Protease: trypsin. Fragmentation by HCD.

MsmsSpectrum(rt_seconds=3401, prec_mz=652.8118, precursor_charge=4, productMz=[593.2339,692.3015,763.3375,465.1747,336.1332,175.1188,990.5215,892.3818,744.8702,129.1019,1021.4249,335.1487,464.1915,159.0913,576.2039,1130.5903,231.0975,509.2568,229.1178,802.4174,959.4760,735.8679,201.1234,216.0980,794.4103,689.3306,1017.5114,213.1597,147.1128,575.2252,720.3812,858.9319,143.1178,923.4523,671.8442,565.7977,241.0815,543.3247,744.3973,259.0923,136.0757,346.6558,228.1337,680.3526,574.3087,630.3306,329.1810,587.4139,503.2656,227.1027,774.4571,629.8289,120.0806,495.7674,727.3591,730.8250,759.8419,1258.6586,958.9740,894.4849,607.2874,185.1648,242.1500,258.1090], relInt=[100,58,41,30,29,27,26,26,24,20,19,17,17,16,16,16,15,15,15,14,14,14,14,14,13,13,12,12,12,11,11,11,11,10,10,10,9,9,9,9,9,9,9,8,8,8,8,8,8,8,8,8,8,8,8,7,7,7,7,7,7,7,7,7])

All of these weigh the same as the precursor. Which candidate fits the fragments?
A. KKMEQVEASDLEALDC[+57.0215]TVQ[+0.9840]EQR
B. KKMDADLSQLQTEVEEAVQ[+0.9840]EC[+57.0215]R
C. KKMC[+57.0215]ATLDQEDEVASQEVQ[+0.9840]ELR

The answer is KKMDADLSQLQTEVEEAVQ[+0.9840]EC[+57.0215]R, option B. Per candidate, the matched b and y ions number 4 for A, 26 for B and 2 for C.

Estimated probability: 99%
Explained peaks:
175.1188  y1
335.1487  y2
464.1915  y3
593.2339  y4
692.3015  y5
346.6558  y5 2+
763.3375  y6
892.3818  y7
1021.4249  y8
129.1019  b2 2+
503.2656  b4
574.3087  b5
689.3306  b6
802.4174  b7
1017.5114  b9
509.2568  b9 2+
1130.5903  b10
565.7977  b10 2+
1258.6586  b11
629.8289  b11 2+
680.3526  b12 2+
744.8702  b13 2+
794.4103  b14 2+
858.9319  b15 2+
923.4523  b16 2+
958.9740  b17 2+
575.2252  y4-H2O
576.2039  y4-NH3
730.8250  y12-H2O 2+
671.8442  b12-NH3 2+
735.8679  b13-H2O 2+
201.1234  internal LS
216.0980  internal SQ
229.1178  internal DL
231.0975  internal TE
241.0815  internal EE-H2O
242.1500  internal QL
259.0923  internal EE
329.1810  internal LSQ
630.3306  b11 2+ isotope
959.4760  b17 2+ isotope